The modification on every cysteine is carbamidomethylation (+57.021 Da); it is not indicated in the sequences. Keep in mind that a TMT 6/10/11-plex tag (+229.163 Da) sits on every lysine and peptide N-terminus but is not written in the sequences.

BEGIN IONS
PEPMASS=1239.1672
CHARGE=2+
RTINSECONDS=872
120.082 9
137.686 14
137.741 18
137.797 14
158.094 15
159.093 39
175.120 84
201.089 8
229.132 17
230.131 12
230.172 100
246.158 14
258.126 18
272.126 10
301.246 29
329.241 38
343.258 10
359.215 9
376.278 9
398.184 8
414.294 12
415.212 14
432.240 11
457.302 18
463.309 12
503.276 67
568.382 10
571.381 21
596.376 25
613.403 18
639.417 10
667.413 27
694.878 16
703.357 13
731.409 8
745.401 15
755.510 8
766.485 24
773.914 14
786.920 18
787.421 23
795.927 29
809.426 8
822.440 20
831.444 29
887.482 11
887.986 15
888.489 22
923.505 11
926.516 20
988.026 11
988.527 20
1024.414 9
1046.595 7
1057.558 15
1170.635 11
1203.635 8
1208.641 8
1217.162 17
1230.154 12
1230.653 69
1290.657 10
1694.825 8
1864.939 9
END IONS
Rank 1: VQRAVCMLSNTTAIAEAWAR
Est. probability: 99%
Formula: C103[13C]4H178N31[15N]O31S2
Error: +12.8 ppm
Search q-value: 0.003
Precursor neutral mass: 2476.320 Da
Stretches of unproven order: A4-V5, C6-L8, S9-N10
Explained peaks:
158.09 y1-NH3+
159.09 imm. W
175.12 y1+
201.09 int AE
229.13 y2-NH3+
230.13 int AW-CO
230.17 whole tag
246.16 y2+
258.13 int AW
272.13 int AEA
301.25 a1+
329.24 b1+
415.21 y3-NH3+
432.24 y3+
457.30 b2+
503.28 y4+
596.38 b3-NH3+
613.40 b3+
667.41 b4-NH3+
694.88 b10++
703.36 y6+
745.40 b11++
766.49 b5-NH3+
786.92 b12-H2O++
787.42 b12-H2O++ isotope
795.93 b12++
822.44 b13-H2O++
831.44 b13++
887.48 y8+
887.99 b14++
888.49 b14++ isotope
923.51 b15++
926.52 b6-NH3+
988.03 b16++
988.53 y9+
1057.56 b7-NH3+
1170.64 b8-NH3+
1230.15 p-H2O++
1230.65 p-NH3++
1290.66 y12+
1694.83 y15+

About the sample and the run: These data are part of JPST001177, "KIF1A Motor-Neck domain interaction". Material from Sus scrofa was analysed. Protein painting of KIF1A motor-neck constructs, tryptic digestion, TMT labelling, LC-MS/MS on an LTQ Orbitrap Velos. Protein cleavage by trypsin. The measurements used LTQ Orbitrap Velos as the mass spectrometer and HCD for fragmentation.